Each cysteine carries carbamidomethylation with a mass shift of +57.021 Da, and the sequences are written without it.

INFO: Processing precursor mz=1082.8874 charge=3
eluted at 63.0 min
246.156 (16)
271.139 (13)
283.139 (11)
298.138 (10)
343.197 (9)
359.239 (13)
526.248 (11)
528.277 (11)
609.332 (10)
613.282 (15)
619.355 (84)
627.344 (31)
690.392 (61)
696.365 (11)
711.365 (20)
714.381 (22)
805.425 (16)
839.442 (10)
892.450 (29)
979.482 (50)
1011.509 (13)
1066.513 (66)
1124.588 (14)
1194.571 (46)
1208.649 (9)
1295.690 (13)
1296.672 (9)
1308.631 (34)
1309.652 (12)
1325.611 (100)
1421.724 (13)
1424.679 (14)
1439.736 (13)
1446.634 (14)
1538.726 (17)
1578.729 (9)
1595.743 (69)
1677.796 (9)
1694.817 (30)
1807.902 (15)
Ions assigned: 246.156 = y2 +AR, 359.239 = y3 +L, 619.355 = y5 +PY, 690.392 = y6 +A, 805.425 = y7 +D, 892.450 = y8 +S, 979.482 = y9 +S, 1066.513 = y10 +S, 1194.571 = y11 +Q, 1325.611 = y12 +M, 1424.679 = y13 +V, 1538.726 = y14 +N, 1595.743 = y15 +G, 1694.817 = y16 +V, 1807.902 = y17 +I, 343.197 = b4, 528.277 = b7 +AGG, 627.344 = b8 +V, 714.381 = b9 +S, 1011.509 = b12 +PEA, 1124.588 = b13 +I, 1439.736 = b16 +DSI, 1578.729 = y15-NH3, 1677.796 = y16-NH3, 609.332 = b8-H2O, 696.365 = b9-H2O, 1308.631 = b15-H2O, 1421.724 = b16-H2O, 271.139 = int. VGN, 298.138 = int. PEA, 526.248 = int. PEAID, 613.282 = int. PEAIDS
Peptide matches:
* AALSAGGVSPEAIDSIIVGNVMQSSSDAPYLAR (0.99)
PTMs: none
Molecular formula: C139H228N38O49S
Calculated monoisotopic mass: 3245.6238 Da
Error: +5.1 ppm
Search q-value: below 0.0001
Order not fixed by the main ion series: A1-S4, A5-G7, P10-A12, D14-I16, P29-Y30, A32-R33

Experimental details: Taxonomy: Canis lupus lupus. The study tests whether an injectable silk fibroin hydrogel containing magnetic nanohydroxyapatite and/or osteogenic growth peptide promotes osteogenic differentiation of canine periodontal ligament stem cells. Proteomics of cells cultured with the different hydrogel formulations was used to identify the signalling pathways involved. Conditions of this sample: material: periodontal ligament stem cells. Peptides were generated by digestion with trypsin. Instrument | Q Exactive.